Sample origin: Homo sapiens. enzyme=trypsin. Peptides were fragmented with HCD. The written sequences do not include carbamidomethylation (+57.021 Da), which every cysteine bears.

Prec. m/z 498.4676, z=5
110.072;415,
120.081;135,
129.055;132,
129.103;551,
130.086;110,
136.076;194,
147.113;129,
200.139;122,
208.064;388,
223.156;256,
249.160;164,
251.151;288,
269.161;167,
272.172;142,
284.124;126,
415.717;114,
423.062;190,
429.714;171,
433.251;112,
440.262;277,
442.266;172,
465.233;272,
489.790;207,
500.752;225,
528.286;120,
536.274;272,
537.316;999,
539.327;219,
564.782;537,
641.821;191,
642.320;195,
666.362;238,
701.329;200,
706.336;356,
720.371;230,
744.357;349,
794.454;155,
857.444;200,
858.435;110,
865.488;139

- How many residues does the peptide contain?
  25 residues long.

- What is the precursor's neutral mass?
  From (m/z − 1.00728) × 5 we get 2487.302 Da.

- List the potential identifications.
  LQAHEAAHAAAGPGEVLAKEPPAPR, probability 99%

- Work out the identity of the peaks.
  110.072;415 [immonium H],
120.081;135 [?],
129.055;132 [?],
129.103;551 [?],
130.086;110 [?],
136.076;194 [?],
147.113;129 [?],
200.139;122 [int(AK)],
208.064;388 [?],
223.156;256 [?],
249.160;164 [?],
251.151;288 [?],
269.161;167 [y5++],
272.172;142 [y2+],
284.124;126 [int(PGE)],
415.717;114 [?],
423.062;190 [?],
429.714;171 [b8++],
433.251;112 [y8++],
440.262;277 [y4+],
442.266;172 [int(LAKE)],
465.233;272 [b9++],
489.790;207 [y9++],
500.752;225 [b10++],
528.286;120 [?],
536.274;272 [b11++],
537.316;999 [y5+],
539.327;219 [y10++],
564.782;537 [b12++],
641.821;191 [b14++],
642.320;195 [b14++ 13C],
666.362;238 [y6+],
701.329;200 [?],
706.336;356 [b15++],
720.371;230 [?],
744.357;349 [?],
794.454;155 [y7+],
857.444;200 [?],
858.435;110 [?],
865.488;139 [y8+]

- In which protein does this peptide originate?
  Zinc finger protein 574 (ZNF574, Q6ZN55), residues 682 to 706.

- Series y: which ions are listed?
  y2, y4, y5, y6, y7, y8, y9 and y10.

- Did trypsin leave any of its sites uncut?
  The count is 1, after K19.